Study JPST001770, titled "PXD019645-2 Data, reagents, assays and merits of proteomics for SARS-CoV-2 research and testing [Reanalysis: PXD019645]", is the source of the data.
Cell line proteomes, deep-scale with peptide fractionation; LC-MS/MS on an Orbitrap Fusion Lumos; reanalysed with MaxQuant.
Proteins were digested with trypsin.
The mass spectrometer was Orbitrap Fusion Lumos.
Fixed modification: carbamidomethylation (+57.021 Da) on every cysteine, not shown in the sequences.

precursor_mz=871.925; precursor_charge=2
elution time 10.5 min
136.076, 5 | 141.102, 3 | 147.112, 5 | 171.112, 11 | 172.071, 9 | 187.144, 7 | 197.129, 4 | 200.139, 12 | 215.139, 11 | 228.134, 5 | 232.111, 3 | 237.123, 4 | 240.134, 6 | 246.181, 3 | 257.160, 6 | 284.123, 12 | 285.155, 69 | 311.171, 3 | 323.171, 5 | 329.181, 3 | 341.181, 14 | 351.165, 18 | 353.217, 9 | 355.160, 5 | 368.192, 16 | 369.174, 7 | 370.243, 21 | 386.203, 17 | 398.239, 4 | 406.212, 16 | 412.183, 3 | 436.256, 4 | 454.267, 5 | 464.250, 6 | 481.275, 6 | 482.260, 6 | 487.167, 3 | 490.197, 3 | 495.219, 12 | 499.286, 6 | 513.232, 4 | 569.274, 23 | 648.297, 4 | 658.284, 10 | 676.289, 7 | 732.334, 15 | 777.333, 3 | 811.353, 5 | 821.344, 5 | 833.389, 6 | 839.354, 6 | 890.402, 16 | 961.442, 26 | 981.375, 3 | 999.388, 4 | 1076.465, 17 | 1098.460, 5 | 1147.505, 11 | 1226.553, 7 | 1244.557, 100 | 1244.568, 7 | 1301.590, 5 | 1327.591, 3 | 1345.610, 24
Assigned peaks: {"147.112": "y1 +K", "246.181": "y2 +V", "406.212": "y3 +C", "569.274": "y4 +Y", "732.334": "y5 +Y", "833.389": "y6 +T", "890.402": "y7 +G", "961.442": "y8 +A", "1076.465": "y9 +D", "1147.505": "y10 +A", "1244.557": "y11 +P", "1345.610": "y12 +T", "171.112": "b2 +IG", "285.155": "b3 +N", "398.239": "b4 +I", "499.286": "b5 +T", "1226.553": "y11-H2O", "1327.591": "y12-H2O", "481.275": "b5-H2O", "482.260": "b5-NH3", "257.160": "a3", "370.243": "a4", "172.071": "internal GN", "187.144": "internal IT-CO", "197.129": "internal IT-H2O", "200.139": "internal NI-CO", "215.139": "internal IT", "228.134": "internal NI", "284.123": "internal PAD", "311.171": "internal NIT-H2O", "329.181": "internal NIT", "355.160": "internal PADA", "386.203": "internal GNIT", "412.183": "internal PADAG", "487.167": "internal YYC", "513.232": "internal PADAGT", "136.076": "imm(Y)"}
Possible sequences:
#1 IGNITPADAGTYYCVK [0.99]
Mods: only the fixed ones
Intensity explained: 74%
Bond coverage: 14 of 15
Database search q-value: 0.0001
Precursor neutral mass: 1741.835 Da
Order taken from the database: I1-G2